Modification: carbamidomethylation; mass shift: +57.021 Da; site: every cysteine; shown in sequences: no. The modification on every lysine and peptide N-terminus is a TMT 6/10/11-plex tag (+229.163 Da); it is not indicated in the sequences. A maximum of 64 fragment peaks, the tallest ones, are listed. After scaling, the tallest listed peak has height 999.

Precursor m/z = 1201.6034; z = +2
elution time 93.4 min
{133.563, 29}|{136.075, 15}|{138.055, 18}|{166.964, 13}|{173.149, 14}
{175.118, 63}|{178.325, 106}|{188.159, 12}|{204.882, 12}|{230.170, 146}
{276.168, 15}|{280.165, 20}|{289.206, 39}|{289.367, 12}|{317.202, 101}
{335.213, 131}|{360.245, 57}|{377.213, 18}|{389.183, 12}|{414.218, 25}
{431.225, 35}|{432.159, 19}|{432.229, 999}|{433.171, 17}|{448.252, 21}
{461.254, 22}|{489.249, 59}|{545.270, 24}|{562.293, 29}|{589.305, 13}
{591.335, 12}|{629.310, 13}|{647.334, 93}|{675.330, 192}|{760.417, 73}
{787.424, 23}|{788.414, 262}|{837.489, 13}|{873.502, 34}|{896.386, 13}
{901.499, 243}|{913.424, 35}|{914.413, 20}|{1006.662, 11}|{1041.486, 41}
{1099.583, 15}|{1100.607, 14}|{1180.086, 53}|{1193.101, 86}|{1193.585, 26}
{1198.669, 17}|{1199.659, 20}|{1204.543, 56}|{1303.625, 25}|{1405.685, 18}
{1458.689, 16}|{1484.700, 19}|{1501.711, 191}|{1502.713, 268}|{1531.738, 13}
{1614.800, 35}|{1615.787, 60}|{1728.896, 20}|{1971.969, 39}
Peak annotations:
imm Y	136.08
y1	175.12
intact tag	230.17
y2	276.17
a1	289.21
b1	317.20
y3	377.21
b2-H2O	414.22
y4-NH3	431.23
b2	432.23
y4	448.25
a3	461.25
b3	489.25
y5-NH3	545.27
y5	562.29
a4	647.33
b4	675.33
a5	760.42
b5	788.41
a6	873.50
y8-NH3	896.39
b6	901.50
y8	913.42
y9	1041.49
b8	1099.58
precursor-NH3++	1193.10
b9	1198.67
y10	1204.54
y11	1303.63
y13-NH3	1484.70
y13	1501.71
y13 isotope	1502.71
y14	1614.80
Match: SN[+0.9840]GWILPTVYQGMYNATTR (confidence 99%)
Calculated monoisotopic mass: 2401.1939 Da
Intensity explained: 79%
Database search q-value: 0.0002
Species: Homo sapiens
Observed mass: 2401.192 Da
Residues the ladder does not order: P7-T8, G12-Y14

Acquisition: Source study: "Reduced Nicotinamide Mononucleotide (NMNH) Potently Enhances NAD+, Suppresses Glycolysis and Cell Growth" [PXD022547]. The analysed material came from Homo sapiens. Recorded for this sample: material: cultured cells. Cleaved with trypsin. Spectra from Orbitrap Fusion Lumos, fragmentation method HCD.